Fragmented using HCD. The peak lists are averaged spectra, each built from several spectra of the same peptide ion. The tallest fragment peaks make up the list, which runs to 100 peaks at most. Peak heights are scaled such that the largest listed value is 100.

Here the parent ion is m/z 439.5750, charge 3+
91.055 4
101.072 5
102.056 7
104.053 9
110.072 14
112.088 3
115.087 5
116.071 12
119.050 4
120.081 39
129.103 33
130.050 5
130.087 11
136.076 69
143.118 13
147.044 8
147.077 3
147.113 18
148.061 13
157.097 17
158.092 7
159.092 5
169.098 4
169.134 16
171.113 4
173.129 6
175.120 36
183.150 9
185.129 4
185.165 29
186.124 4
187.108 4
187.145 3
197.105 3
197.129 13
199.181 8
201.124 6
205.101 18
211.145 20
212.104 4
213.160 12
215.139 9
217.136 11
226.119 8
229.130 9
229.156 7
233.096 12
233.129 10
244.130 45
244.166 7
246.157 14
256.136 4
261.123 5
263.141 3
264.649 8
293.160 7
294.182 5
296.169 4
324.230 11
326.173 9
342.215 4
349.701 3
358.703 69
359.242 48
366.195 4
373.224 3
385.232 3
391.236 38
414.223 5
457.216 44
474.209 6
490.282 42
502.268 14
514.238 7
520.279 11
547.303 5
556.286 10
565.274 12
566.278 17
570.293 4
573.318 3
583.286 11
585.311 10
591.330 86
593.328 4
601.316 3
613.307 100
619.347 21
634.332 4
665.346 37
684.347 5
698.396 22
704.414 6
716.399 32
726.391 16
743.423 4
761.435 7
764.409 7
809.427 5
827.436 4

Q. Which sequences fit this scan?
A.
  GRGADVGITMIAR - firm, 99%

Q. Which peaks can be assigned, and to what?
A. [(104.053, "Imm-M"), (112.088, "Imm-R-NH3"), (158.092, "y1-NH3"), (175.120, "y1"), (197.105, "b2-NH3"), (229.130, "y2-NH3"), (246.157, "y2"), (296.169, "y5^2"), (342.215, "y3-NH3"), (359.242, "y3"), (414.223, "b9^2"), (457.216, "b5"), (490.282, "y4"), (556.286, "b6"), (573.318, "y5-H2O"), (585.311, "a7"), (591.330, "y5"), (613.307, "b7"), (698.396, "a8"), (704.414, "y6"), (726.391, "b8"), (743.423, "y7-H2O"), (761.435, "y7"), (809.427, "b9-H2O"), (827.436, "b9")]